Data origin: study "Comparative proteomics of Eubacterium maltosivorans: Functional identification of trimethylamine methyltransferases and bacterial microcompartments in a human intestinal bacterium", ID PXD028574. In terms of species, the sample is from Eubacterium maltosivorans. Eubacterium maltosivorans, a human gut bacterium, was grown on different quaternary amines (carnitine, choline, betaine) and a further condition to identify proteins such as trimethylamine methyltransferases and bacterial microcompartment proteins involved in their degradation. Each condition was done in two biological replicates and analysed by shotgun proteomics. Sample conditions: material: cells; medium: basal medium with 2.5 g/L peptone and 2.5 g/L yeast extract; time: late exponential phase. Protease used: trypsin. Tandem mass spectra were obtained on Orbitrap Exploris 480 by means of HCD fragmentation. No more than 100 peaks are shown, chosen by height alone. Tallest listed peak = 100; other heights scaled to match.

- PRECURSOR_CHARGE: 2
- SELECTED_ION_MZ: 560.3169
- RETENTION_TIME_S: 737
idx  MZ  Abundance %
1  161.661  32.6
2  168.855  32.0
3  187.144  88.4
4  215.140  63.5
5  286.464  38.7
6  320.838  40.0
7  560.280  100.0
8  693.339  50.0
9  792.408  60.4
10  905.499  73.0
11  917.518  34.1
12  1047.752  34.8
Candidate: TIIVTGSSDVK
Probability: 90%
Modified residues: none
Explained intensity: 52%
Cleavages seen: 3 of 10
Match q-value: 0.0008
Protein: Riboflavin biosynthesis protein RibD (ribD, A0A4P9C585)
Position in protein: 240-250
Taxon: Eubacterium maltosivorans
Observed mass: 1118.619 Da
Interpreted peaks: a2 = 187.14, y9 = 905.50, b2 = 215.14, y8 = 792.41, y7 = 693.34